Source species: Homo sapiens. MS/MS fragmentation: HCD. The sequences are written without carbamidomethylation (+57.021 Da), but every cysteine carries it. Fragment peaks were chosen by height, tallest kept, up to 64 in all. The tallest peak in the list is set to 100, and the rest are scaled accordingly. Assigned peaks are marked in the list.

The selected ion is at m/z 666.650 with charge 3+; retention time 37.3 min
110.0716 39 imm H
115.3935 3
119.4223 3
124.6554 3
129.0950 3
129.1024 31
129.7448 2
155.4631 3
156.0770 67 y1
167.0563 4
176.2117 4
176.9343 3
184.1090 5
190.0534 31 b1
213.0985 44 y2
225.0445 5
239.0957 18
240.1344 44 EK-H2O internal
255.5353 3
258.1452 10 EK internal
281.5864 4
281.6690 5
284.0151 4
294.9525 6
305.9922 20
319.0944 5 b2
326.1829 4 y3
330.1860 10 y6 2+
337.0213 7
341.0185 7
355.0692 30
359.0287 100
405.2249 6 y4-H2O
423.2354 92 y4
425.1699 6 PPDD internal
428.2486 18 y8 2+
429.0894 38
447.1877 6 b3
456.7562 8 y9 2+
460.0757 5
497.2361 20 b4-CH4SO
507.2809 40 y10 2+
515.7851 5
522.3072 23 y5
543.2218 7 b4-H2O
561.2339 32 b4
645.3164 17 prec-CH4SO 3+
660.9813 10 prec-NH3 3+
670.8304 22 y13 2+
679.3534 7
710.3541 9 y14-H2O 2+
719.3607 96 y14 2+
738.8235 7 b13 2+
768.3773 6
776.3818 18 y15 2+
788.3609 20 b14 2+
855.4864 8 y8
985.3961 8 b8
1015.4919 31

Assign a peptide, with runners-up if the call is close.
(ac)-M(ox)EKNPPDDTGPVHVPLGH
Confidence: high, 99%

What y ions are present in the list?
y1, y2, y3, y4, y5, y6, y8, y9, y10, y13, y14 and y15.